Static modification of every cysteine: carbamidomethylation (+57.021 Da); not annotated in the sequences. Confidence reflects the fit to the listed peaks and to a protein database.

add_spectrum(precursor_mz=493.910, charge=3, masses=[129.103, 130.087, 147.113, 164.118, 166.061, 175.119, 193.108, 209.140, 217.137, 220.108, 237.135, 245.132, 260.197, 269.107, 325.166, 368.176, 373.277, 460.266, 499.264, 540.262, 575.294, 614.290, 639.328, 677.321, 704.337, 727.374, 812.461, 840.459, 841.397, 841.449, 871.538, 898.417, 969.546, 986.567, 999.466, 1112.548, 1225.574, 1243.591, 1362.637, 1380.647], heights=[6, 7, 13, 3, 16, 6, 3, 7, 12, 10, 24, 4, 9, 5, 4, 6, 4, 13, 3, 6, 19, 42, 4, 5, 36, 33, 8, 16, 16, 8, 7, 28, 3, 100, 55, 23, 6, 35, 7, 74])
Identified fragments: 175.12 (y1 +R), 460.27 (y3 +WV), 575.29 (y4 +D), 704.34 (y5 +E), 841.40 (y6 +H), 898.42 (y7 +G), 999.47 (y8 +T), 1112.55 (y9 +L), 1243.59 (y10 +M), 1380.65 (y11 +H), 237.14 (b2 +VH), 368.18 (b3 +M), 639.33 (b6 +LTG), 1225.57 (y10-H2O), 1362.64 (y11-H2O), 209.14 (a2), 217.14 (internal ML-CO), 245.13 (internal ML), 269.11 (internal HM)
Sequences that fit:
#1 VHMLTGHEDWVR [secure]
Elemental formula: C65H98N20O18S; Theoretical neutral mass: 1478.7089 Da; Explained intensity: 55%; Bond coverage: 10 of 11; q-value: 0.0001; Species: Trichoplusia ni; Stretches of unproven order: W10-V11

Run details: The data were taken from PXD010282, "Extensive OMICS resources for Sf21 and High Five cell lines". The study's record names Spodoptera frugiperda and Trichoplusia ni. Sample conditions: strain: High Five; material: cells; extract: tryptic peptides, high pH reversed-phase prefractionated; method: MaxQuant Andromeda peak list, HCD FTMS. Protease used: trypsin. Charge deconvolution was applied to those fragments whose charge was readable.